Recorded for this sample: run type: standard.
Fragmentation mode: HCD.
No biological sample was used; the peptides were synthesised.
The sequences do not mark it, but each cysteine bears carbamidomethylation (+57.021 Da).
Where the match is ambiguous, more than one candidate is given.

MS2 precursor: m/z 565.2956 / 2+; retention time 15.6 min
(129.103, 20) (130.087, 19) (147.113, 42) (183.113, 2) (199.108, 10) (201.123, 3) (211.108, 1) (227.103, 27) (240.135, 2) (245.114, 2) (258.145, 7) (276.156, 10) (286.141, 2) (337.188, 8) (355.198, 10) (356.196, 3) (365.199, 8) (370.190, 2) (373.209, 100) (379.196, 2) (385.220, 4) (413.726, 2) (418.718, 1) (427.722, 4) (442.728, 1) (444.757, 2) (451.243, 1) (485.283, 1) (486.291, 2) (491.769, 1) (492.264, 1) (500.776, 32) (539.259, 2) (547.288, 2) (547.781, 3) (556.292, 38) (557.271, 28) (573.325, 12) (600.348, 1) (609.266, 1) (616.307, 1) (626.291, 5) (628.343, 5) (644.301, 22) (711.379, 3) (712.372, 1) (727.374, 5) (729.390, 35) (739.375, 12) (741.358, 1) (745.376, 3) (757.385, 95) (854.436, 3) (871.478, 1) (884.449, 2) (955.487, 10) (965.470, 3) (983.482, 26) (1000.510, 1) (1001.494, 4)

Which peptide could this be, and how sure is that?
1. EVRGDSLPEK, probability 99%

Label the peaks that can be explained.
y3 at 373.21, b7 at 757.39, y1 at 147.11, parent-H2O²⁺ at 556.29, a7 at 729.39, y9²⁺ at 500.78, b5 at 557.27, int PE at 227.10, b9 at 983.48, b6 at 644.30, y1-H2O at 129.10, y1-NH3 at 130.09, y5 at 573.33, b7-H2O at 739.38, y2 at 276.16, y3-H2O at 355.20, int PE-CO at 199.11, a9 at 955.49, y2-H2O at 258.15, b6-H2O at 626.29, b8²⁺ at 427.72, b3 at 385.22, a2 at 201.12, y7 at 745.38, b8 at 854.44, b9-H2O at 965.47, y4 at 486.29, b5-H2O at 539.26, b7²⁺ at 379.20, b7-H2O²⁺ at 370.19, y8-NH3 at 884.45, b8-H2O²⁺ at 418.72, y8-NH3²⁺ at 442.73, y9-NH3²⁺ at 492.26, y8²⁺ at 451.24, y9-H2O²⁺ at 491.77, a6 at 616.31, b2-H2O at 211.11

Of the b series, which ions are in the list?
b3, b5, b6, b7, b8 and b9.

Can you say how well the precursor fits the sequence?
Against the calculated m/z of 565.2960, the error is -0.8 ppm.